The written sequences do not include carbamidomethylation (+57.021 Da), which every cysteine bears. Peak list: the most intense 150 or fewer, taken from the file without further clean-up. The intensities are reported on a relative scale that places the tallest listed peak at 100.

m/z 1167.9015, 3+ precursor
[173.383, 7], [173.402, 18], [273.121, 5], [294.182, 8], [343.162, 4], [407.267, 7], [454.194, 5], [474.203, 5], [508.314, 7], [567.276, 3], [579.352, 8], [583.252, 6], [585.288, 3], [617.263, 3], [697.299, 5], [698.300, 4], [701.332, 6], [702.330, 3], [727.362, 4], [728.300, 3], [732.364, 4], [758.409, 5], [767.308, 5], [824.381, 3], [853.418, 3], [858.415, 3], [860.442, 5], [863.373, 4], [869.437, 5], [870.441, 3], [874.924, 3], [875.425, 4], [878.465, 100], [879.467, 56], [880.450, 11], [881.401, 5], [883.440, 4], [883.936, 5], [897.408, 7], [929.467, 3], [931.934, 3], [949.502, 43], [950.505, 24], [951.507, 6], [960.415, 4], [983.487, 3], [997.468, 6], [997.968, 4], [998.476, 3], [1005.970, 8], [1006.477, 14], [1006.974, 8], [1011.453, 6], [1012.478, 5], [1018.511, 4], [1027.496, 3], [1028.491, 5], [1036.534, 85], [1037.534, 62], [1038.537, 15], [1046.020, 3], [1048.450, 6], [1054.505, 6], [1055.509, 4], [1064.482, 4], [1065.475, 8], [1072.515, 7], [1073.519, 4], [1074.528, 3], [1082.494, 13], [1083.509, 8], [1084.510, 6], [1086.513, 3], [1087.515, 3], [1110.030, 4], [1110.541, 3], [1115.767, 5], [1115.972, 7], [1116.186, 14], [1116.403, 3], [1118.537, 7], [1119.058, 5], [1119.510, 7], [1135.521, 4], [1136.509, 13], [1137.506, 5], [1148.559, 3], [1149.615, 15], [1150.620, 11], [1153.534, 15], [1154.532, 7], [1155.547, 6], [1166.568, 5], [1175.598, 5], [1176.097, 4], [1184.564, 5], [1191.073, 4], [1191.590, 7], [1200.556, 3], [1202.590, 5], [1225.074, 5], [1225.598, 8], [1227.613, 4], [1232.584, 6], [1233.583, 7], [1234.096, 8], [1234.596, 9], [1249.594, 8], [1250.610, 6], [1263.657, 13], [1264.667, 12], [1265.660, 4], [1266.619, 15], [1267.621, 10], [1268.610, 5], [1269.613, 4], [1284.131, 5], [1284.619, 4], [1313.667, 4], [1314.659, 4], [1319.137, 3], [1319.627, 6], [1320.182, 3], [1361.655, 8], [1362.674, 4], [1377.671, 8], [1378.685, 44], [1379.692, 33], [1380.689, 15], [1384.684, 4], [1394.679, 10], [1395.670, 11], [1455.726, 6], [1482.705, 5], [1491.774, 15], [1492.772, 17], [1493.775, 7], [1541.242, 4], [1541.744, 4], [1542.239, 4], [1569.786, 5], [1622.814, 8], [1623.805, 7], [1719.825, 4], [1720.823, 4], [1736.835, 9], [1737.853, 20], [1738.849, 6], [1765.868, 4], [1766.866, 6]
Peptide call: YFSNANSLNAALQSGQVNMIDNLSAPSDATLFK [99%]
Chemical formula: C152H237N41O52S | Monoisotopic mass: 3500.6882 Da | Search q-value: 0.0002 | Protein match: Heme-binding protein A (hbpA, A0A0D8FTQ9) | Protein positions: 234-266 | Organism: Ferrimicrobium acidiphilum | Neutral mass: 3500.683 Da | Residues whose order the peaks leave open: Y1-A5, S7-L8, S14-V17, P26-D28, F32-K33
Peak annotations: {"878.465": "y8", "1036.534": "y10", "1037.534": "y10 13C", "879.467": "y8 13C", "1378.685": "y13", "949.502": "y9", "1379.692": "y13 13C", "950.505": "y9 13C", "1737.853": "a17", "1492.772": "y14 13C", "1380.689": "y13 13C2", "1153.534": "b11", "1491.774": "y14", "1149.615": "y11", "1038.537": "y10 13C2", "1266.619": "b12", "1082.494": "b10", "1263.657": "y12", "1136.509": "b11-NH3", "1264.667": "y12 13C", "1150.620": "y11 13C", "1395.670": "b13 13C", "1394.679": "b13", "1267.621": "b12 13C", "1736.835": "y16", "294.182": "y2", "1065.475": "b10-NH3", "1249.594": "b12-NH3", "579.352": "y5", "1622.814": "y15", "1361.655": "y13-NH3", "1154.532": "b11 13C", "1493.775": "y14 13C2", "407.267": "y3", "508.314": "y4", "897.408": "b8", "1118.537": "y21²⁺", "1623.805": "y15 13C", "1766.866": "b17 13C", "1738.849": "a17 13C", "583.252": "b5", "951.507": "y9 13C2", "1011.453": "b9", "1054.505": "a10", "697.299": "b6", "273.121": "SNA internal", "860.442": "y8-H2O", "474.203": "NMID internal", "767.308": "b7-NH3", "1137.506": "b11-NH3 13C", "1055.509": "a10 13C", "1265.660": "y12 13C2", "1110.030": "y21-NH3²⁺", "1064.482": "b10-H2O", "1719.825": "y16-NH3", "1765.868": "b17", "698.300": "b6 13C", "1018.511": "y10-H2O", "343.162": "IDN internal", "1135.521": "b11-H2O", "1720.823": "y16-NH3 13C", "1110.541": "y21-NH3²⁺ 13C", "1046.020": "y20-NH3²⁺", "585.288": "PSDATL internal"}

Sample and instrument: Sample species: Ferrimicrobium acidiphilum DSM 19497. The digest was prepared with trypsin. The peptide ions were fragmented by HCD; the mass spectrometer was Orbitrap Fusion.